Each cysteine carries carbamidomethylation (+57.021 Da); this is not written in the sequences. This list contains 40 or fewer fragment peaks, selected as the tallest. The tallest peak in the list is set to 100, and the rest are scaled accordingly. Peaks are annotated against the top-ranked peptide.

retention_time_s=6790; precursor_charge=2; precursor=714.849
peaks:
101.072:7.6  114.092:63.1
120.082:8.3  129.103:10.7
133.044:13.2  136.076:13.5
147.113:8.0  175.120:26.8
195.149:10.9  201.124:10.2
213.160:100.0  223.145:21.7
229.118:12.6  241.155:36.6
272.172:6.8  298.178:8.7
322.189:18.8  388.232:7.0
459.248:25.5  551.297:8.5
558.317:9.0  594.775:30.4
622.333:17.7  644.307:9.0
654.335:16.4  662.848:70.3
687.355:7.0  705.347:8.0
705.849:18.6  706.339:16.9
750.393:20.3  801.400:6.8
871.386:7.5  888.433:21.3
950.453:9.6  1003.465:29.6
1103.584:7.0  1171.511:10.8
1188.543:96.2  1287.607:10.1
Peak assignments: y1+ +R = 175.12 | y2+ +F = 322.19 | y3+ +H = 459.25 | y4+ +V = 558.32 | y5+ +E = 687.36 | y6+ +N = 801.40 | y7+ +S = 888.43 | y8+ +D = 1003.47 | y10+ +GQ = 1188.54 | y10++ = 594.78 | y11+ +V = 1287.61 | y11++ = 644.31 | b2+ +(ac)-VV = 241.16 | b3+ +G = 298.18 | b8+ = 871.39 | y10-NH3+ = 1171.51 | b2-H2O+ = 223.15 | a1+ = 114.09 | a2+ = 213.16 | precursor-H2O++ = 705.85 | precursor-NH3++ = 706.34 | int. EV-CO = 201.12 | int. EV = 229.12 | imm. Q = 101.07 | imm. F = 120.08
Peptide candidates:
#1 (ac)-VVGQDSNEVHFR (prob. 0.80)
Neutral mass: 1427.683 Da

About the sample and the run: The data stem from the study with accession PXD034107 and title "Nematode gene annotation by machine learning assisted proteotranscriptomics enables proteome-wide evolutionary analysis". The material is from Caenorhabditis elegans. Recorded for this sample: fraction: gel slice 7. The proteins had been digested by trypsin. Run on Q Exactive, fragmented with HCD.